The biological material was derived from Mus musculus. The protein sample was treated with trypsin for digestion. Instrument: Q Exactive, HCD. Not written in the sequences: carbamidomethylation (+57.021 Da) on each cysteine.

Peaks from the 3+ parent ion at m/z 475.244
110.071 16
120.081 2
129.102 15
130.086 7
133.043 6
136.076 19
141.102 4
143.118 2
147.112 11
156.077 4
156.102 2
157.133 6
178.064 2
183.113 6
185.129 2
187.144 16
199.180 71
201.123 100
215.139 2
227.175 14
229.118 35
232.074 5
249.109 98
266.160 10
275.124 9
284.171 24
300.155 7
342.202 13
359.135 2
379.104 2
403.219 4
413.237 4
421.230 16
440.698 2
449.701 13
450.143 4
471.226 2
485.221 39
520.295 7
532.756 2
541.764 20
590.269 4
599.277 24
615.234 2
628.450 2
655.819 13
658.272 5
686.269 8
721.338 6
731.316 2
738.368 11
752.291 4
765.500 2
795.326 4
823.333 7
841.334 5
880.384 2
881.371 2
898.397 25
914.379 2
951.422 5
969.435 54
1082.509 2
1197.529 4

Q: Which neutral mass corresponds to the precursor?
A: It comes to 1422.710 Da, via (m/z − 1.00728) × 3.

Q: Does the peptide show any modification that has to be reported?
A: Yes, this peptide has dioxidation on W7.

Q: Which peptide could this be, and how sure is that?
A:
1. ILDIACW(+31.99)VHHK, 90%

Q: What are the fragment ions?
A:
y(1) +K 147.112
y(2) +H 284.171
y(3) +H 421.230
y(4) +V 520.295
y(5) +W(+31.99) 738.368
y(6) +C 898.397
y(6)++ 449.701
y(7) +A 969.435
y(7)++ 485.221
y(8) +I 1082.509
y(8)++ 541.764
y(9)++ +D 599.277
y(10)++ +L 655.819
b(2) +IL 227.175
b(3) +D 342.202
y(1)-H2O 129.102
y(1)-NH3 130.086
y(2)-H2O 266.160
y(3)-H2O 403.219
y(5)-NH3 721.338
y(6)-NH3 881.371
y(9)-H2O++ 590.269
a(2) 199.180
internal-IA-CO 157.133
internal-IA 185.129
internal-LD-CO 201.123
internal-LD 229.118
internal-AC 232.074
internal-HH 275.124
internal-DIA 300.155
internal-CW(+31.99) 379.104
internal-LDIA 413.237
internal-ACW(+31.99) 450.143
internal-CW(+31.99)VH 615.234
H immonium 110.071
C(cam) immonium 133.043

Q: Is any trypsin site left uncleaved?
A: No site was missed.

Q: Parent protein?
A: Cathepsin D (Ctsd, P18242), residues 112 to 122.

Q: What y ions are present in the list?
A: y1, y2, y3, y4, y5, y6, y7, y8, y9 and y10.